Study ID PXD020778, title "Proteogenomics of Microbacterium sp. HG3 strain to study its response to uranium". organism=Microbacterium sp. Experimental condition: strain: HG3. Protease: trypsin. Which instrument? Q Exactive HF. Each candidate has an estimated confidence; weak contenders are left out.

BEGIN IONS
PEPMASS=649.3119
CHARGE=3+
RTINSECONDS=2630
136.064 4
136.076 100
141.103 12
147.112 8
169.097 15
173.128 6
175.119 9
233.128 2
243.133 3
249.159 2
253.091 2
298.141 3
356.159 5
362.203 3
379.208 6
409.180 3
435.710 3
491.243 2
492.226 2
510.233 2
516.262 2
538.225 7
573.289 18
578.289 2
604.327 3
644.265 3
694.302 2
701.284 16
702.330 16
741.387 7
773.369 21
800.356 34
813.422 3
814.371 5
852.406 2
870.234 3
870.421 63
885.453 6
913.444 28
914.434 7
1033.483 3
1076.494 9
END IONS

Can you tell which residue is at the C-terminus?
Arginine, symbol R.

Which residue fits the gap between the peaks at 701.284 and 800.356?
Spacing 99.072 -> valine (V), residue mass 99.068.

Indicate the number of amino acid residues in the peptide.
A total of 17 residues.

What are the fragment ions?
mz,ion
175.119,y(1)
379.208,y(3)
516.262,y(4)
573.289,y(5)
702.330,y(6)
773.369,y(7)
870.421,y(8)
435.710,y(8)^2+
1033.483,y(9)
409.180,b(4)
538.225,b(5)
701.284,b(6)
800.356,b(7)
913.444,b(8)
1076.494,b(9)
852.406,y(8)-H2O
510.233,a(5)
141.103,int. PA-CO
169.097,int. PA
253.091,int. DH
298.141,int. PAE
136.076,imm. Y

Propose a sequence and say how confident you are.
GVDHEYVLYPAEGHGFR - 99%

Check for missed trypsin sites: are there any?
Zero missed sites.

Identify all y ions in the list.
y1, y3, y4, y5, y6, y7, y8 and y9.